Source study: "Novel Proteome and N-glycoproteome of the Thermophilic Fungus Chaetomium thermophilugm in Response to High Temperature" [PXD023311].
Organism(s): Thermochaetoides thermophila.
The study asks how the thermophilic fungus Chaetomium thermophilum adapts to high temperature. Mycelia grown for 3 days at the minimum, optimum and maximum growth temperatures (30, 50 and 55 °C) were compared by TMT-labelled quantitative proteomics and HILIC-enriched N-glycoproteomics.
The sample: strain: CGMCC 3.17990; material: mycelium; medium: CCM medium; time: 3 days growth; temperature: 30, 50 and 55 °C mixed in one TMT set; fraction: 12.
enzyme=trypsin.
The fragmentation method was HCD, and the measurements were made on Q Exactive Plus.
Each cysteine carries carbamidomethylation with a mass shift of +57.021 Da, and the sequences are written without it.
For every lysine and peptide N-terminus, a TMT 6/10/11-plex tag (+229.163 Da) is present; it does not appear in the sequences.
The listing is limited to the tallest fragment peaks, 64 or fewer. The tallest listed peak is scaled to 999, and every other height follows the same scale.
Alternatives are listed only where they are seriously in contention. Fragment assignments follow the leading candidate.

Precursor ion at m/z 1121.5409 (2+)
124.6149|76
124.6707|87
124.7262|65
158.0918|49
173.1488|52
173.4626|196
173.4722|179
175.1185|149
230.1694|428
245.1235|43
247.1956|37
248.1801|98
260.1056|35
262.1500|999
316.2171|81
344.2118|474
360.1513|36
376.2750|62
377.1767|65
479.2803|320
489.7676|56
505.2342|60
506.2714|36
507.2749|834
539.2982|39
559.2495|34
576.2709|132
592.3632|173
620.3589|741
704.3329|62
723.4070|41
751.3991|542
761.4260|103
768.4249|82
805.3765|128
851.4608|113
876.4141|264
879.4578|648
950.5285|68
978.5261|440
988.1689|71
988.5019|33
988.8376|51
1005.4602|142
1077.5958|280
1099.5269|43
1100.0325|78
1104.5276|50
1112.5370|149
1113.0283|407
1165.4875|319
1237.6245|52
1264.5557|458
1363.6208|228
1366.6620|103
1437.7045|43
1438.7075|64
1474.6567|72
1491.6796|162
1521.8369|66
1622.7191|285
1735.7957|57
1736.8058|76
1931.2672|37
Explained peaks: y1+ at 175.1185, y2+ at 262.1500, y3+ at 377.1767, y4+ at 505.2342, y5+ at 576.2709, y6+ at 704.3329, y7+ at 805.3765, y8+ at 876.4141, y9+ at 1005.4602, y10+ at 1165.4875, y11+ at 1264.5557, y12+ at 1363.6208, y13+ at 1491.6796, y14+ at 1622.7191, y15+ at 1735.7957, b1+ at 344.2118, b2+ at 507.2749, b3+ at 620.3589, b4+ at 751.3991, b5+ at 879.4578, b6+ at 978.5261, b7+ at 1077.5958, b8+ at 1237.6245, b9+ at 1366.6620, b10+ at 1437.7045, y1-NH3+ at 158.0918, y2-NH3+ at 245.1235, y3-NH3+ at 360.1513, y5-NH3+ at 559.2495, y13-NH3+ at 1474.6567, a1+ at 316.2171, a2+ at 479.2803, a3+ at 592.3632, a4+ at 723.4070, a5+ at 851.4608, a6+ at 950.5285, precursor-H2O++ at 1112.5370, precursor-NH3++ at 1113.0283, internal MQ at 260.1056, cleaved tag at 230.1694, b10+ isotope at 1438.7075, y15+ isotope at 1736.8058
Rank 1: NYIMQVVCEATQAQDSR 99%
Molecular formula: C90[13C]4H153N26[15N]O32S2 | Monoisotopic mass: 2241.0721 Da | Cleavages seen: 16 of 16 | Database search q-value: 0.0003 | Protein match: Importin-95 (CTHT_0012280, G0S143) | Position in protein: 223-239 | Organism: Chaetomium thermophilum | Order taken from the database: none